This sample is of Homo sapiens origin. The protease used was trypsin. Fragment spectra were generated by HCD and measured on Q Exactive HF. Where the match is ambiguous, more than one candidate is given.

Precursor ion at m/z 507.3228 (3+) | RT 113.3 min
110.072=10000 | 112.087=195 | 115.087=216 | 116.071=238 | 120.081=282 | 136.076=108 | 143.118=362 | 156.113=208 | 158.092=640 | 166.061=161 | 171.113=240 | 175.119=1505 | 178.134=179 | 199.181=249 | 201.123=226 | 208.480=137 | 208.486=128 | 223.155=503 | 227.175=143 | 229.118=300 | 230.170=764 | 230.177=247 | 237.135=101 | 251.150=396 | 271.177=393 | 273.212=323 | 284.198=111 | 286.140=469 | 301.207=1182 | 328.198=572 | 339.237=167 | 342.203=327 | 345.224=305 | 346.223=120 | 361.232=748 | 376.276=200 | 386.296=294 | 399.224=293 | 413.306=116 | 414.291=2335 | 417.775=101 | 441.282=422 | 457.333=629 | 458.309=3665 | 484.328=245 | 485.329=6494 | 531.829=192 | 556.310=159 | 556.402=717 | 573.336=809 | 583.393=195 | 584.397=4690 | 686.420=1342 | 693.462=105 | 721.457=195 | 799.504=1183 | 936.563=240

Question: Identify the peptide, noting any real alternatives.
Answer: [TMT6plex]-ALAVHLLDLGLR (99%)

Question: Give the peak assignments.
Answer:
ion	m/z
imm(H)	110.07
imm(R-NH3)	112.09
int. AV-CO	143.12
y1-NH3	158.09
int. AV	171.11
y1	175.12
int. LL-CO	199.18
int. LD-CO	201.12
int. HL-CO	223.16
int. LL	227.18
int. LD	229.12
cleaved tag	230.17
int. VH	237.14
int. HL	251.15
y2-NH3	271.18
a1	273.21
int. LAV	284.20
int. DLG	286.14
b1	301.21
y3-NH3	328.20
int. LLD	342.20
y3	345.22
b5++	361.23
a2	386.30
int. LDLG	399.22
b2	414.29
b6++	417.78
y4-NH3	441.28
a3	457.33
y4	458.31
b3	485.33
b8++	531.83
y5-NH3	556.31
a4	556.40
y5	573.34
b4	584.40
y6	686.42
a5	693.46
b5	721.46
y7	799.50
y8	936.56

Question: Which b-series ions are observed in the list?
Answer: b1, b2, b3, b4, b5, b6 and b8.